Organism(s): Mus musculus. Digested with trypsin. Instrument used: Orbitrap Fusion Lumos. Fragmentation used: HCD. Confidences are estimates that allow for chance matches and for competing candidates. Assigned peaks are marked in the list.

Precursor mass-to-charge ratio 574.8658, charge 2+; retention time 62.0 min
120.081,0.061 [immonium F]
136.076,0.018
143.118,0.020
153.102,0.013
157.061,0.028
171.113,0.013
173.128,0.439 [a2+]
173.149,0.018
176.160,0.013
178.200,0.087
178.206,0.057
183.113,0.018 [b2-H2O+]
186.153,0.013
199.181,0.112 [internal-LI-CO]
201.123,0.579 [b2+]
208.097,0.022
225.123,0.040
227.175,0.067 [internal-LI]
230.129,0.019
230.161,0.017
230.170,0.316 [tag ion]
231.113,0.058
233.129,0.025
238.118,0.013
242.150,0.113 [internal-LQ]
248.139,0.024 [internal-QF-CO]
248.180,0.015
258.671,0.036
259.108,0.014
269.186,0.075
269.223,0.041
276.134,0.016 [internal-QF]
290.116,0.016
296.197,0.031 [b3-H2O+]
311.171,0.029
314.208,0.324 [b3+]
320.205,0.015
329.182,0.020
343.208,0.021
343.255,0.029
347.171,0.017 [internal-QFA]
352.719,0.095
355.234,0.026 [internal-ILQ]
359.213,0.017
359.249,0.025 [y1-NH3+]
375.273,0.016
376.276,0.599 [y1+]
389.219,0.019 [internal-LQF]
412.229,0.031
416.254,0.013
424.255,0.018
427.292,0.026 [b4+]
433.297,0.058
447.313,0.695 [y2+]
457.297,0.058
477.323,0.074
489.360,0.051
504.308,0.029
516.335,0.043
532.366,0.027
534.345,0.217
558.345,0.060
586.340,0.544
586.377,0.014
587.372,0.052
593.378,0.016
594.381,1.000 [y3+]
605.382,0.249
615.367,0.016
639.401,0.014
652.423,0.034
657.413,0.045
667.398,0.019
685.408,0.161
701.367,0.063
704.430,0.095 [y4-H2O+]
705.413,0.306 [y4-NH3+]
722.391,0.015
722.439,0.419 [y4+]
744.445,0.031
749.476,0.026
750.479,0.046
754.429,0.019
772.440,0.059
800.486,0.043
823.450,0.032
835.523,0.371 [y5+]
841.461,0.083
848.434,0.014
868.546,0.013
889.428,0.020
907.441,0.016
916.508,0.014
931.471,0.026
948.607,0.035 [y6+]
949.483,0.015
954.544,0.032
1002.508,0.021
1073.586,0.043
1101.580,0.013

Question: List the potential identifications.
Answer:
1. SLILQFAK(+229.16), probability 0.99

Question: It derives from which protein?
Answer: 6-phosphofructo-2-kinase/fructose-2,6-bisphosphatase 1 (Pfkfb1, P70266), residues 141 to 148.